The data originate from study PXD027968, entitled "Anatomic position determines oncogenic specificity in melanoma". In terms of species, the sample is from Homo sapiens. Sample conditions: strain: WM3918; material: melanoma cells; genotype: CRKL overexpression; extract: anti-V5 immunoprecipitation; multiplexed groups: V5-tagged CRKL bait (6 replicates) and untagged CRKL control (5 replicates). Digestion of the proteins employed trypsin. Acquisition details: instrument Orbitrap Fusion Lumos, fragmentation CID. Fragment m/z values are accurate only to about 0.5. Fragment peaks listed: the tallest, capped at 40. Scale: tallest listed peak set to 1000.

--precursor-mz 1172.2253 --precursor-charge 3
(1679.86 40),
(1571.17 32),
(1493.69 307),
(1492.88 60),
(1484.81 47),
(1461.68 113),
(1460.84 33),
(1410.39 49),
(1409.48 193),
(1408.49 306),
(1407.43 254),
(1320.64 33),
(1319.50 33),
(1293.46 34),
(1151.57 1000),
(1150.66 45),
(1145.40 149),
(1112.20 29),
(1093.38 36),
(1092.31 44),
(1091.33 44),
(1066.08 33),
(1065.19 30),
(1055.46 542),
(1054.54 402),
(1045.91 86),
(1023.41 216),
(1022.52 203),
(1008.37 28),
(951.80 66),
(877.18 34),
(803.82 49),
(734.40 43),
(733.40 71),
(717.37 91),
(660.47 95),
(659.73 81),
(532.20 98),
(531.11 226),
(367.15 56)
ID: (tmt)-GEDPFTSETVDPEM(ox)EGDDNLGGEDK(tmt)K(tmt)
ID confidence: probable
PTMs: a TMT 6/10/11-plex tag on the N-terminus, oxidation on M14, a TMT 6/10/11-plex tag on K25 and a TMT 6/10/11-plex tag on K26
Molecular formula: C139[13C]12H235N32[15N]3O58S
Calculated monoisotopic mass: 3513.6550 Da
Intensity explained: 30%
Backbone bonds with an ion: 8 of 25
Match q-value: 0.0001
Neutral mass: 3513.654 Da
Order not shown by the fragments: G1-D3, P4-E8, T9-V10, P12-D17, N19-L20, G21-D24
Peaks accounted for:
(1679.86 40) (?),
(1571.17 32) (?),
(1493.69 307) (?),
(1492.88 60) (y23 2+),
(1484.81 47) (?),
(1461.68 113) (?),
(1460.84 33) (?),
(1410.39 49) (?),
(1409.48 193) (?),
(1408.49 306) (?),
(1407.43 254) (b11),
(1320.64 33) (?),
(1319.50 33) (?),
(1293.46 34) (?),
(1151.57 1000) (?),
(1150.66 45) (?),
(1145.40 149) (?),
(1112.20 29) (y16 2+),
(1093.38 36) (b8 13C),
(1092.31 44) (b8),
(1091.33 44) (y6),
(1066.08 33) (?),
(1065.19 30) (?),
(1055.46 542) (?),
(1054.54 402) (y15 2+),
(1045.91 86) (y15-NH3 2+ or y15-H2O 2+),
(1023.41 216) (?),
(1022.52 203) (?),
(1008.37 28) (?),
(951.80 66) (?),
(877.18 34) (?),
(803.82 49) (?),
(734.40 43) (y2 13C),
(733.40 71) (y2),
(717.37 91) (y9 2+),
(660.47 95) (?),
(659.73 81) (y8 2+),
(532.20 98) (b3 13C),
(531.11 226) (b3),
(367.15 56) (y2 2+)